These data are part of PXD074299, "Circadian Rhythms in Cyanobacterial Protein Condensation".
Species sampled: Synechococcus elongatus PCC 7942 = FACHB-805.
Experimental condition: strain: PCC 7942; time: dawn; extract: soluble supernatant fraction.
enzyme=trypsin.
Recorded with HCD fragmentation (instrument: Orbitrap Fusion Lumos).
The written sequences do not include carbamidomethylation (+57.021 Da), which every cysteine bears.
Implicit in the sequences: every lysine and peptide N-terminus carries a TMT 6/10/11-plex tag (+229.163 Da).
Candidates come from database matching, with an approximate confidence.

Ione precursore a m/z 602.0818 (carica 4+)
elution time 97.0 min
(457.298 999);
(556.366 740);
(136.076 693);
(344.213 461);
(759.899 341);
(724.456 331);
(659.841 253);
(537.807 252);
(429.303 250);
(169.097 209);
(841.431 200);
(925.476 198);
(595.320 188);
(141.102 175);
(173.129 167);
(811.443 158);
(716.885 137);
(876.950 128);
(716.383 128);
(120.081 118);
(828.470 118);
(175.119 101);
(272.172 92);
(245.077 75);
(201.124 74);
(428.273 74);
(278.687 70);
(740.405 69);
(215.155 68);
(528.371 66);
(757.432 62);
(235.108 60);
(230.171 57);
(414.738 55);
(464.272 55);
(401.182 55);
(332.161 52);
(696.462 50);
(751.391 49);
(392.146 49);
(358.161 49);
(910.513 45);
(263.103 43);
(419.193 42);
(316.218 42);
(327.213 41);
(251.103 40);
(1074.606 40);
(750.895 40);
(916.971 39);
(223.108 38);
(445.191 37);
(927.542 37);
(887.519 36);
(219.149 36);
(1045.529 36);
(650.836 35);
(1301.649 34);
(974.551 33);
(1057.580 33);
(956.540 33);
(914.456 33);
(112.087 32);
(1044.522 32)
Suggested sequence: NIVPAYSLEDFVASLERPR (0.99)
Modifications: only the fixed ones
Elemental formula: C106[13C]4H174N27[15N]O32
Calculated monoisotopic mass: 2404.2953 Da
Error: +1.1 ppm
Order taken from the database: S14-E16
Fragment assignments:
| m/z | ion |
|---|---|
| 175.119 | y1+ |
| 272.172 | y2+ |
| 428.273 | y3+ |
| 757.432 | y6+ |
| 828.470 | y7+ |
| 414.738 | y7++ |
| 927.542 | y8+ |
| 464.272 | y8++ |
| 1074.606 | y9+ |
| 537.807 | y9++ |
| 595.320 | y10++ |
| 659.841 | y11++ |
| 716.383 | y12++ |
| 759.899 | y13++ |
| 841.431 | y14++ |
| 876.950 | y15++ |
| 925.476 | y16++ |
| 344.213 | b1+ |
| 457.298 | b2+ |
| 556.366 | b3+ |
| 724.456 | b5+ |
| 887.519 | b6+ |
| 974.551 | b7+ |
| 740.405 | y6-NH3+ |
| 811.443 | y7-NH3+ |
| 910.513 | y8-NH3+ |
| 1057.580 | y9-NH3+ |
| 1301.649 | y11-NH3+ |
| 650.836 | y11-H2O++ |
| 750.895 | y13-H2O++ |
| 751.391 | y13-NH3++ |
| 916.971 | y16-NH3++ |
| 956.540 | b7-H2O+ |
| 316.218 | a1+ |
| 429.303 | a2+ |
| 528.371 | a3+ |
| 696.462 | a5+ |
| 141.102 | internal-PA-CO |
| 169.097 | internal-PA |
| 173.129 | internal-SL-CO |
| 201.124 | internal-SL |
| 223.108 | internal-YS-CO |
| 235.108 | internal-AY |
| 245.077 | internal-ED |
| 251.103 | internal-YS |
| 263.103 | internal-DF |
| 332.161 | internal-PAY |
| 358.161 | internal-LED |
| 392.146 | internal-EDF |
| 419.193 | internal-PAYS |
| 445.191 | internal-SLED |
| 112.087 | immonium R-NH3 |
| 120.081 | immonium F |
| 136.076 | immonium Y |
| 230.171 | tag ion |
| 716.885 | y12++ M+1 |